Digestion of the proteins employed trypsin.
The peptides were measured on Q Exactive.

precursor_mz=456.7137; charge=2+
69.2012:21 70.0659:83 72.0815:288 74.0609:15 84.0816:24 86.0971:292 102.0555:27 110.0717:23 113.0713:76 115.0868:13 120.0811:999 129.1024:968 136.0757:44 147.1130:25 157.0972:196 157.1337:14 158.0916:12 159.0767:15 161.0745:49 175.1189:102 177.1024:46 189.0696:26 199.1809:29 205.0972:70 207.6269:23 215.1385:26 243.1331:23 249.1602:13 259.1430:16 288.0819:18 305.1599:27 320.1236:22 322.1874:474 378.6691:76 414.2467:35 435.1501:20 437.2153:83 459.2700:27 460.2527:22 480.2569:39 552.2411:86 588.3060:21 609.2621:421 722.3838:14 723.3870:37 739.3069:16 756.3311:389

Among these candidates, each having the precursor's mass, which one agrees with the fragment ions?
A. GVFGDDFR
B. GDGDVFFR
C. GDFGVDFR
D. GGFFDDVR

(A)
Count of matched b and y ions: 8 for A, 2 for B, 4 for C and 1 for D.

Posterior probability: 99%
Fragment assignments:
175.1189 y1
322.1874 y2
437.2153 y3
552.2411 y4
609.2621 y5
756.3311 y6
378.6691 y6++
157.0972 b2
158.0916 y1-NH3
305.1599 y2-NH3
739.3069 y6-NH3
129.1024 a2
177.1024 internal FG-CO
205.0972 internal FG
288.0819 internal GDD
320.1236 internal FGD
435.1501 internal FGDD
72.0815 immonium V
120.0811 immonium F